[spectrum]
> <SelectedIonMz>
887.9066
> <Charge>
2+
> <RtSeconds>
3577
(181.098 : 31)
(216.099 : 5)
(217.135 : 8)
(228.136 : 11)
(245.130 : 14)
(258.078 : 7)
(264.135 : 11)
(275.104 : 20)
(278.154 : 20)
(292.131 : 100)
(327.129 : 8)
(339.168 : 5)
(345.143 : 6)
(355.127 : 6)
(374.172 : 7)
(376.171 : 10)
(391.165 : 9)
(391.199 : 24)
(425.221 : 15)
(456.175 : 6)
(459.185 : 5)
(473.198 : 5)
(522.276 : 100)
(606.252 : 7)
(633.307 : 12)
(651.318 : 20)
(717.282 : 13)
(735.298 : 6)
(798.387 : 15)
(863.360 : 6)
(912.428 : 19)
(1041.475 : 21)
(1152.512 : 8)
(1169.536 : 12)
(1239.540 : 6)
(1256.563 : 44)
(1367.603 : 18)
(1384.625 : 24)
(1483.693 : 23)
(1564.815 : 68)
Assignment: YQVQSQENFEPFMK - almost certain
Modified residues: none; Formula: C80H115N19O25S; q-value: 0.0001; Source protein: Fatty acid-binding protein, liver (Fabp1, P02692)
Peak identities: 522.276 = y_4; 292.131 = b_2; 1256.563 = y_10; 1384.625 = y_11; 391.199 = b_3; 1483.693 = y_12; 1041.475 = y_8; 275.104 = b_2-17; 651.318 = y_5; 278.154 = y_2; 912.428 = y_7; 1367.603 = y_11-17; 798.387 = y_6; 425.221 = y_3; 245.130 = int. PF; 633.307 = y_5-18; 1169.536 = y_9; 228.136 = int. QV; 264.135 = a_2; 376.171 = int. PFM; 391.165 = int. ENF; 217.135 = int. PF-28; 1152.512 = y_9-17; 327.129 = int. SQE-18; 374.172 = b_3-17; 1239.540 = y_10-17; 345.143 = int. SQE; 459.185 = int. SQEN; 473.198 = int. QSQE; 216.099 = int. QS

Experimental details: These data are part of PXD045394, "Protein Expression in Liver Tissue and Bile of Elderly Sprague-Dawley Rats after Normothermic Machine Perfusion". The origin of the sample is Rattus norvegicus. Experimental condition: strain: Sprague-Dawley; material: liver tissue. Cleavage enzyme: trypsin. Data acquired on impact II.